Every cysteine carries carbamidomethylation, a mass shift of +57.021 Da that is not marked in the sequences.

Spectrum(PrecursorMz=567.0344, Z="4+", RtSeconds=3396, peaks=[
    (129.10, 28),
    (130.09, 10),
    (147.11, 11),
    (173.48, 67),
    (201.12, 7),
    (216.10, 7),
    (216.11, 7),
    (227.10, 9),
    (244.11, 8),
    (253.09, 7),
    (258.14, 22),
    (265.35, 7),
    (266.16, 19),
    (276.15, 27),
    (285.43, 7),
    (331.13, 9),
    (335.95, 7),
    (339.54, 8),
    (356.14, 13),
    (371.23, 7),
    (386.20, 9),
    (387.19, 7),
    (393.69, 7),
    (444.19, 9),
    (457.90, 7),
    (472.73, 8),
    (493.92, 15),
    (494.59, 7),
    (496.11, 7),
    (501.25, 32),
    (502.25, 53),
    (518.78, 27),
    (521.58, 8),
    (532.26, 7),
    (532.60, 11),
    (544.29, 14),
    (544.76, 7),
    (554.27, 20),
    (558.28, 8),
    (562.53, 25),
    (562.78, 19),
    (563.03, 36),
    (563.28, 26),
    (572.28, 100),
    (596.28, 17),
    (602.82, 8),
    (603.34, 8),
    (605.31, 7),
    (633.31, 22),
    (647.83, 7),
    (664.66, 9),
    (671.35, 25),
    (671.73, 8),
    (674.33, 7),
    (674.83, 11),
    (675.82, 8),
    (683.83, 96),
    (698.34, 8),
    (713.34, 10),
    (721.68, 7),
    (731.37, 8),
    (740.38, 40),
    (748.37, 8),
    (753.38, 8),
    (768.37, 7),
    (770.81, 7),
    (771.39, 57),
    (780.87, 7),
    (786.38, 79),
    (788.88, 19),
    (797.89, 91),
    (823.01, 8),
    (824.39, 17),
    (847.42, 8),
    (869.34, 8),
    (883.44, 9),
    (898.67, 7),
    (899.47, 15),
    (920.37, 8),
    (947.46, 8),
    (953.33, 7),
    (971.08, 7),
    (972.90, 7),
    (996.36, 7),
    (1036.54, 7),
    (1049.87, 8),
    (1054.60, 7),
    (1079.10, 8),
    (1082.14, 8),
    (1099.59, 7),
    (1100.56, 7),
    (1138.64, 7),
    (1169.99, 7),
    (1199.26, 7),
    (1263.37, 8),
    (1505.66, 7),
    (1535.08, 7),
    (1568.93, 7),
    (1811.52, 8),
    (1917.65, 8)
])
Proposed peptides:
1. KGWEAVDLTNDHKPTAPEEK, 99%
Elemental formula: C99H153N27O34
Share of listed intensity explained: 63%
From protein: PPM-type phosphatase domain-containing protein (CHLRE_01g030200v5, A8HQG8)
Taxon: Chlamydomonas reinhardtii
Measured neutral mass: 2264.108 Da
Explained peaks:
572.28  b5
797.89  y14++
786.38  b7
771.39  y7
502.25  y4
740.38  y13++
563.03  prec-NH3++++ isotope
501.25  b4
129.10  y1-H2O
518.78  y9++
276.15  y2
563.28  prec-NH3++++ 2nd isotope
562.53  prec-H2O++++
671.35  b6
258.14  y2-H2O
633.31  y11++
554.27  b5-H2O
266.16  internal HK
562.78  prec-NH3++++
788.88  y14-H2O++
493.92  y13+++
899.47  b8
544.29  a5
356.14  internal PEE
147.11  y1
532.60  y14+++ isotope
130.09  y1-NH3
386.20  y7++
444.19  internal GWEA
227.10  internal PE
331.13  internal TND
244.11  internal GW
947.46  y17++
731.37  y13-H2O++
753.38  y7-H2O
847.42  y15++
674.33  y6
532.26  y14+++
768.37  b7-H2O
1036.54  y9
216.10  internal TN
216.11  internal GW-CO
393.69  b7++
253.09  internal DH
387.19  y3-H2O

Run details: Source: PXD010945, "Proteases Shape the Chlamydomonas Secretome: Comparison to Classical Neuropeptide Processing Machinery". The specimen is from Chlamydomonas reinhardtii. Soluble secretome of mating Chlamydomonas reinhardtii gametes (plus and minus mixed) was analysed to find proteases and cleaved extracellular matrix proteins such as pherophorins. Proteins were fractionated by SDS-PAGE gel slices and identified by LC-MS/MS. Runs are replicate secretome preparations without a comparison between conditions. The sample: material: soluble secretome of mating gametes; extract: SDS-PAGE gel slice, tryptic digest. The sample was digested using trypsin. The instrument was Orbitrap Fusion, and the fragmentation method was HCD.